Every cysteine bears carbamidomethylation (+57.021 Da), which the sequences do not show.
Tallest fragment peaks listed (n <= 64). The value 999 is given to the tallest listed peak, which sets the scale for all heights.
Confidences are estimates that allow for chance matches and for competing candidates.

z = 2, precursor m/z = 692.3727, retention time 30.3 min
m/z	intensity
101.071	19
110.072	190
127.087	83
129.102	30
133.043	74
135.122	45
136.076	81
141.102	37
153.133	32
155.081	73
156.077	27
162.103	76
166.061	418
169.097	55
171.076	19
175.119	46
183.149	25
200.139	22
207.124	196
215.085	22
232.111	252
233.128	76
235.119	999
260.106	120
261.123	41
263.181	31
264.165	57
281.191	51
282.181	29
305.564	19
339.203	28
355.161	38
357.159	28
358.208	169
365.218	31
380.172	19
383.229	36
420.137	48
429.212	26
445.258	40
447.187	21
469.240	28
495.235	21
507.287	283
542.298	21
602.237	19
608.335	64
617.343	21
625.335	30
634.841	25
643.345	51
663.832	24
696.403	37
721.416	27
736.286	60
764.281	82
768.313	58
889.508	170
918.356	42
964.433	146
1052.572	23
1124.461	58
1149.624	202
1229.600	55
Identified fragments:
- 101.071: Imm-Q
- 110.072: Imm-H
- 135.122: y1-H2O
- 136.076: Imm-Y
- 141.102: int PA-CO
- 153.133: y1
- 169.097: int PA
- 207.124: a2
- 233.128: int PY-CO
- 235.119: b2
- 261.123: int PY
- 263.181: y2-H2O
- 264.165: y2-NH3
- 281.191: y2
- 282.181: int PAL
- 355.161: int PEQ
- 383.229: int PALT
- 429.212: int PYPA
- 445.258: y8++
- 495.235: b4
- 507.287: y4
- 542.298: int PYPAL
- 608.335: y5
- 634.841: y11-H2O++
- 643.345: int PYPALT
- 721.416: y6
- 889.508: y8
- 1052.572: y9
- 1149.624: y10
Match: PHPYPALTPEQK[Label:13C(6)]
Probability correct: 0.99
Not ruled out: none
Molecular formula: C58[13C]6H96N16O18 | Calculated monoisotopic mass: 1382.7290 Da | Precursor error: +1.3 ppm | Backbone bonds with an ion: 8 of 11 | Organism: Mus musculus | Measured neutral mass: 1382.731 Da | Order not shown by the fragments: P1-H2, P5-A6, P9-E10

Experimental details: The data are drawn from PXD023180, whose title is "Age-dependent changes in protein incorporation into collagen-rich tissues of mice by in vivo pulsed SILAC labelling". Biological source: Mus musculus. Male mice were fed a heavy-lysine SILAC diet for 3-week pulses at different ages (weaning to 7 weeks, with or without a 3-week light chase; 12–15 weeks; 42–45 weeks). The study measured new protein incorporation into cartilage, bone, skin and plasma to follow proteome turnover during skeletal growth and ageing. Sample conditions: treatment: pulsed SILAC heavy lysine diet. Digest: trypsin. Fragmented using HCD.